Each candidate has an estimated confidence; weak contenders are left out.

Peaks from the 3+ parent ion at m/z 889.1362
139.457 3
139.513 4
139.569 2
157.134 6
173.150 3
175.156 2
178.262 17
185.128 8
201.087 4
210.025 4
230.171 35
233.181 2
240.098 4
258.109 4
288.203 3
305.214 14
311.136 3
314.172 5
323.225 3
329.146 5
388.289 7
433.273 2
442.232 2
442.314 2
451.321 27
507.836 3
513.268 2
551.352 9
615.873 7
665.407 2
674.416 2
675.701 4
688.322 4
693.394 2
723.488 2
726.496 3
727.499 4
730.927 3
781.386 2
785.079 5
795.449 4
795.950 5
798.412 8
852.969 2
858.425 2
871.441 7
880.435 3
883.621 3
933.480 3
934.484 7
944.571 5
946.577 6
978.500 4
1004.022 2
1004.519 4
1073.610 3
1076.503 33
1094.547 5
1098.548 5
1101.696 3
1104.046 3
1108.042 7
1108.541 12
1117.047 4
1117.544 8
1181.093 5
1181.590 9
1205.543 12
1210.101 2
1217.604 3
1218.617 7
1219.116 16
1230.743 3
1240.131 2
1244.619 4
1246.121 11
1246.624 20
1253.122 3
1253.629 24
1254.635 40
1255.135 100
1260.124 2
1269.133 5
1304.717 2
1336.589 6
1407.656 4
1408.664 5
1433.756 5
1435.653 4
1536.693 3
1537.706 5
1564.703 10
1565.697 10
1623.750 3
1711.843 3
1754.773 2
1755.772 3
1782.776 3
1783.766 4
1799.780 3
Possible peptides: {"LAEQAERYDEMVESMK(tmtpro)K(tmtpro)": "99%"}
Elemental formula: C102[13C]14H191N25[15N]4O37S2
Monoisotopic mass: 2664.3748 Da
Cleavages seen: 14 of 16
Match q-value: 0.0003
What each peak is: 157.134 [a2], 185.128 [b2], 305.214 [intact tag], 311.136 [int AEQ-H2O], 314.172 [b3], 329.146 [int AEQ], 442.232 [b4], 442.314 [y2²⁺], 451.321 [y1], 507.836 [y3²⁺], 513.268 [b5], 551.352 [y4²⁺], 615.873 [y5²⁺], 665.407 [y6²⁺], 730.927 [y7²⁺], 781.386 [b7-NH3], 795.449 [y8²⁺], 795.950 [y8²⁺ 13C], 798.412 [b7], 852.969 [y9²⁺], 883.621 [y2], 1004.022 [y11-NH3²⁺], 1004.519 [y11-NH3²⁺ 13C], 1076.503 [b9], 1101.696 [y4], 1108.042 [b16²⁺], 1108.541 [b16²⁺ 13C], 1205.543 [b10], 1230.743 [y5], 1336.589 [b11], 1407.656 [a12], 1408.664 [a12 13C], 1435.653 [b12], 1536.693 [a13], 1537.706 [a13 13C], 1564.703 [b13], 1565.697 [b13 13C], 1754.773 [a15], 1755.772 [a15 13C], 1782.776 [b15], 1783.766 [b15 13C]

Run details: Taxon: Mus musculus. Conditions of this sample: material: heart. The digesting enzyme was trypsin. These are HCD spectra acquired on Orbitrap Fusion Lumos.